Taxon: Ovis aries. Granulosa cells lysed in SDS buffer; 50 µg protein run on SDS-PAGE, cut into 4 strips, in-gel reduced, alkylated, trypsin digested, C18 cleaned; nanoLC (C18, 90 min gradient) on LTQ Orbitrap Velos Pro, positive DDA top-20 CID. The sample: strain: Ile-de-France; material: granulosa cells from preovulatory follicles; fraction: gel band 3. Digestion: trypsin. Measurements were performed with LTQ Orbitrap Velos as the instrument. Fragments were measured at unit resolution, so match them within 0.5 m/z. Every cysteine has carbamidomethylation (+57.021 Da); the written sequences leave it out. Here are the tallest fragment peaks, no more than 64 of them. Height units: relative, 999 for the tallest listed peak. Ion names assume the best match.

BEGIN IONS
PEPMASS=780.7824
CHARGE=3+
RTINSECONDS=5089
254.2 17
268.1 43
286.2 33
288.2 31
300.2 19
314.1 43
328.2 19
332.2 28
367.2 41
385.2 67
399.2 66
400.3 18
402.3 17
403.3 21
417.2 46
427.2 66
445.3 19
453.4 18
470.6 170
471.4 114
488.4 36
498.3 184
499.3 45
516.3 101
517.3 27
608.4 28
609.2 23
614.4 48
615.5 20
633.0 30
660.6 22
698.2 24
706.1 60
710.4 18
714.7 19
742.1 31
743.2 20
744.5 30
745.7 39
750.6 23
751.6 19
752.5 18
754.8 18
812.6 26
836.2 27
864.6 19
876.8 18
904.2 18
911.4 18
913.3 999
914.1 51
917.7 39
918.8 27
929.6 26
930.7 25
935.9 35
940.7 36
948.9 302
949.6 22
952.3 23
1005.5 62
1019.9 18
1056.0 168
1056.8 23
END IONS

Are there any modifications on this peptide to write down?
No, there is none to report.

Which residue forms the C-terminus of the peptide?
Residue: arginine (R).

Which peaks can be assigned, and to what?
614.4 [y5]; 929.6 [y8]; 706.1 [y13²⁺]; 836.2 [y15²⁺]; 913.3 [y17²⁺]; 948.9 [y18²⁺]; 1056.0 [y20²⁺]; 332.2 [b3]; 516.3 [b5]; 385.2 [y3-NH3]; 314.1 [b3-H2O]; 427.2 [b4-H2O]; 498.3 [b5-H2O]; 615.5 [y5 iso1]

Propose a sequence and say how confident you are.
VMTIAPGLFGTPLLTTLPDKVR
ID confidence: confident

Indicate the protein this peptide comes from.
3-hydroxyacyl-CoA dehydrogenase type-2 (JEQ12_019946, A0A836CP05), residues 4517 to 4538.

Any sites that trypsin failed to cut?
1 in total, after K20.

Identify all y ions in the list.
y5, y8, y13, y15, y17, y18 and y20.

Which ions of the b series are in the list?
b3 and b5.